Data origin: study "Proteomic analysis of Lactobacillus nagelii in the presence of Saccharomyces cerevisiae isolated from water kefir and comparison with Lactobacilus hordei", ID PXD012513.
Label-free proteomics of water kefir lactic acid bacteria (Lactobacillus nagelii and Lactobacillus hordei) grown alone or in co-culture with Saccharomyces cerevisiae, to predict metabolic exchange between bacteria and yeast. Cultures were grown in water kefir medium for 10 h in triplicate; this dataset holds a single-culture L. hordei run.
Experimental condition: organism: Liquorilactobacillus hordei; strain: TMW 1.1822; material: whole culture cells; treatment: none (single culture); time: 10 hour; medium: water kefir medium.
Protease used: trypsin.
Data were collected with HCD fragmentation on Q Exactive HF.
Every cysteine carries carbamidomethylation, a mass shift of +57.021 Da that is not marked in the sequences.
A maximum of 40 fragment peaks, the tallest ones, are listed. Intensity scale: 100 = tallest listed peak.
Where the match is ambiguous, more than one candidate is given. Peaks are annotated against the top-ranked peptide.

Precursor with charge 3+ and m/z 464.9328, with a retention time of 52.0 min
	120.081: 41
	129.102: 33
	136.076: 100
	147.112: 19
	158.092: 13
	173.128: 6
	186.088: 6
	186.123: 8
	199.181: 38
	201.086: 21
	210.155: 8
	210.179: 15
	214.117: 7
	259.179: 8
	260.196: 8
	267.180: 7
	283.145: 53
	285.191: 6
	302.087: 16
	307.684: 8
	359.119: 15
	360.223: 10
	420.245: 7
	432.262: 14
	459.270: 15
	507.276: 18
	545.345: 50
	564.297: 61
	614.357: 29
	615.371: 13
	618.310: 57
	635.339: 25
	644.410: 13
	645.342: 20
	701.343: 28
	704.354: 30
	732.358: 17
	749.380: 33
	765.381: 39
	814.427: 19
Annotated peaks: y(1) 147.11, y(4) 420.25, y(5) 507.28, y(6) 564.30, y(7) 635.34, y(8) 749.38, b(2) 186.12, b(3) 285.19, b(4) 432.26, b(5) 545.35, b(6) 644.41, y(1)-H2O 129.10, y(7)-NH3 618.31, y(8)-NH3 732.36, b(3)-H2O 267.18, int NA-CO 158.09, int NA 186.09, int VN 214.12, Imm-F 120.08
Peptide: GKVFLVNAGSSSVK
Confidence in the match: 99%
Chemical formula: C62H105N17O19; Calculated mass: 1391.7773 Da; Precursor mass error: -0.5 ppm; Explained intensity: 47%; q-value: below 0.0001; Protein match: Acetate kinase (ackA, A0A3S6QMF0); Taxon: Liquorilactobacillus hordei; Measured neutral mass: 1391.777 Da